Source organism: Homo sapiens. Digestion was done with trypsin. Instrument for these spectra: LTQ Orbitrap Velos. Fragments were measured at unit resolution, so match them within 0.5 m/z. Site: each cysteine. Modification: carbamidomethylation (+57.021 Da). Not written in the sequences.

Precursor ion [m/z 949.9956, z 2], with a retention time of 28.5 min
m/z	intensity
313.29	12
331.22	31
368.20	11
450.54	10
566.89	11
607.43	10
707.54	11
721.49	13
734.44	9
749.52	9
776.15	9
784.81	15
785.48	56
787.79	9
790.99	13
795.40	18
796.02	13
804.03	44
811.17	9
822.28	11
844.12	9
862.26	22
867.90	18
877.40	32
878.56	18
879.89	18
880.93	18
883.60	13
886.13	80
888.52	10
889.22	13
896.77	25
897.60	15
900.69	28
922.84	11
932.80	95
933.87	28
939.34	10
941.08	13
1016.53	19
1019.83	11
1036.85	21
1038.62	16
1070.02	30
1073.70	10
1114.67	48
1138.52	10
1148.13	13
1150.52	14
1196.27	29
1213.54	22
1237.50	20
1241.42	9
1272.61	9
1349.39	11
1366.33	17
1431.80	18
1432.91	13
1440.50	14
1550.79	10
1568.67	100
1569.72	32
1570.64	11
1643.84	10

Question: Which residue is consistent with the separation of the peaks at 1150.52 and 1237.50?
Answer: The gap is 86.98, which matches serine (S), residue mass 87.03.

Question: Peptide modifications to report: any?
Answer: No, none.

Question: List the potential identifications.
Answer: KKFEESIHDVAFHPSK [very high, 99%]

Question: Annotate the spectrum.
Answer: 331.22 -> y3; 785.48 -> y7; 900.69 -> y8; 1150.52 -> y10; 1237.50 -> y11; 886.13 -> y15++; 749.52 -> b6; 862.26 -> b7; 1114.67 -> b9; 1213.54 -> b10; 1431.80 -> b12; 1568.67 -> b13; 313.29 -> y3-H2O; 1550.79 -> b13-H2O; 721.49 -> a6; 877.40 -> b15++ or y15-H2O++; 941.08 -> precursor-H2O++; 1432.91 -> b12 M+1; 1569.72 -> b13 M+1

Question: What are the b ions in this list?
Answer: b6, b7, b9, b10, b12 and b13.

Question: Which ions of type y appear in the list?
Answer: y3, y7, y8, y10, y11 and y15.

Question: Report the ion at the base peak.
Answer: The peak at m/z 1568.67 is assigned to b13, which represents the first 13 residues (KKFEESIHDVAFH), charge 1+.

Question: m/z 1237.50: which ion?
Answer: The annotation at m/z 1237.50 is y11, which stands for the last 11 residues (SIHDVAFHPSK), charge 1+.